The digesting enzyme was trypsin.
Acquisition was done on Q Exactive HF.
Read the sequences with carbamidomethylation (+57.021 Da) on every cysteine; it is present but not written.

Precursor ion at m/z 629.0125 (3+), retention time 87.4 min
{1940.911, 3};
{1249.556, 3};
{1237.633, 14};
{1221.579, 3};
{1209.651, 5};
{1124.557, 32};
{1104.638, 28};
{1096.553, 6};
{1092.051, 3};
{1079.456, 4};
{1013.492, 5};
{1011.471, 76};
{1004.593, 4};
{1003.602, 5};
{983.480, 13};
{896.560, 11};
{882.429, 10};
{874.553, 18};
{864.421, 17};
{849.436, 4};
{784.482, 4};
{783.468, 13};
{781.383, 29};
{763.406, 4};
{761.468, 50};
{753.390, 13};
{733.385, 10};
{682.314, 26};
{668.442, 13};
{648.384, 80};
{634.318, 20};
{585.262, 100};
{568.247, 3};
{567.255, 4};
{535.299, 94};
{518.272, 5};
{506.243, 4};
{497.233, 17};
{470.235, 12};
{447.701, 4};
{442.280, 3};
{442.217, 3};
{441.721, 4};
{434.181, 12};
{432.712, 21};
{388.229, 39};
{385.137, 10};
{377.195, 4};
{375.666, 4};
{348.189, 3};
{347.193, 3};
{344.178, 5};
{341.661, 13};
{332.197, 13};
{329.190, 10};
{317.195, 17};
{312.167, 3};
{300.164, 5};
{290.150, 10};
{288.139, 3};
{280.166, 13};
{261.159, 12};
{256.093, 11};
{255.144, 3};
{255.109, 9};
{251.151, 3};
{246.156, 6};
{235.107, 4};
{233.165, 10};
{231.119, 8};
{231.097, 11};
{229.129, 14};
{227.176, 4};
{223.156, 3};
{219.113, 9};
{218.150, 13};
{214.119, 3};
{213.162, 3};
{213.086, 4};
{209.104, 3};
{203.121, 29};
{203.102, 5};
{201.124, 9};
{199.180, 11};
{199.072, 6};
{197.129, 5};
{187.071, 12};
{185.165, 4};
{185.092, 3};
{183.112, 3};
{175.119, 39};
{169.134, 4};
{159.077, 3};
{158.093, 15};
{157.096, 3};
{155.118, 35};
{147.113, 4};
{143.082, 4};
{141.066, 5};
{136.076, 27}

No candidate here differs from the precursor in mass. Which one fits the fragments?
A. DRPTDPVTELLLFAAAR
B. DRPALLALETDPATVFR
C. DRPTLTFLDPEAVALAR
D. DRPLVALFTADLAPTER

DRPTDPVTELLLFAAAR (A). Tally of matched b and y ions: 21 for A, 1 for B, 3 for C and 1 for D.

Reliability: 99%
Peak annotations: y1+ = 175.119, y2+ = 246.156, y3+ = 317.195, y4+ = 388.229, y5+ = 535.299, y6+ = 648.384, y7+ = 761.468, y8+ = 874.553, y9+ = 1003.602, y10+ = 1104.638, b4+ = 470.235, b5+ = 585.262, b6+ = 682.314, b6++ = 341.661, b7+ = 781.383, b8+ = 882.429, b8++ = 441.721, b9+ = 1011.471, b9++ = 506.243, b10+ = 1124.557, b11+ = 1237.633, y1-NH3+ = 158.093, y2-NH3+ = 229.129, y3-NH3+ = 300.164, y5-NH3+ = 518.272, b2-NH3+ = 255.109, b5-H2O+ = 567.255, b8-H2O+ = 864.421, b8-H2O++ = 432.712, b9-H2O++ = 497.233, a7+ = 753.390, a9+ = 983.480, a11+ = 1209.651, internal AA = 143.082, internal PV-CO = 169.134, internal VT-H2O = 183.112, internal DP-CO = 185.092, internal PV = 197.129, internal LL-CO = 199.180, internal VT = 201.124, internal TE-CO = 203.102, internal DP = 213.086, internal AAA = 214.119, internal FA = 219.113, internal LL = 227.176, internal TE = 231.097, internal LF-CO = 233.165, internal LF = 261.159, internal FAA = 290.150, internal LFA = 332.197, internal TEL = 344.178